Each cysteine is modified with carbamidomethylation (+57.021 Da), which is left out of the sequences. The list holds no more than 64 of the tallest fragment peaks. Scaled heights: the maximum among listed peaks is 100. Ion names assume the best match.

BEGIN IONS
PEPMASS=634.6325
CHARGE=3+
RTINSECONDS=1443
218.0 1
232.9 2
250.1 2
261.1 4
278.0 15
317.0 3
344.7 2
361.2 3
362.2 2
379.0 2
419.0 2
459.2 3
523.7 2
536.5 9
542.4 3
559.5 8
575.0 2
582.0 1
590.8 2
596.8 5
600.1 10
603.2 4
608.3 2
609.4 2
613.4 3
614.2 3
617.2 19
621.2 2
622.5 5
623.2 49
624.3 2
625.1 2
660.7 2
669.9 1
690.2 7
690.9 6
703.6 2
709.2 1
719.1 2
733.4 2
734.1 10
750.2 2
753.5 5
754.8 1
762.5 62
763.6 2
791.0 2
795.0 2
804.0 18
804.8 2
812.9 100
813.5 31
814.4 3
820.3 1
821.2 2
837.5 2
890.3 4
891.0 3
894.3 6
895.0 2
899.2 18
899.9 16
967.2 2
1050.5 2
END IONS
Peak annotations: 459.2 y_8++; 559.5 y_10++; 734.1 y_13++; 762.5 y_14++; 812.9 y_15++; 278.0 b_2; 600.1 b_11++; 804.0 y_15-H2O++; 536.5 y_15-H2O+++; 261.1 b_2-NH3
What it could be: {"NM[Dioxidation]TGSDFAEITKTTPEK": "good, 90%"}
PTMs: dioxidation on M2
Formula: C79H128N20O32S
Precursor mass error: +1.7 ppm
Cleavages seen: 6 of 16
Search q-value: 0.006
Species: Trichococcus patagoniensis
Observed mass: 1900.876 Da
Residues the ladder does not order: N1-M2, S5-F7, A8-E9, I10-T11, K12-K17

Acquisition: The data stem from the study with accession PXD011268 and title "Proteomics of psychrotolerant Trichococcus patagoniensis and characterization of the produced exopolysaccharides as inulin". The biological material was derived from Trichococcus patagoniensis. Conditions of this sample: strain: DSM 18806T; material: cells; treatment: growth at 30 °C; extract: French press lysate, in-gel tryptic digest; fraction: gel slice c. The proteins underwent trypsin digestion. Spectra were acquired by CID fragmentation; the instrument was LTQ Orbitrap. Expect fragment mass errors of up to 0.5 m/z.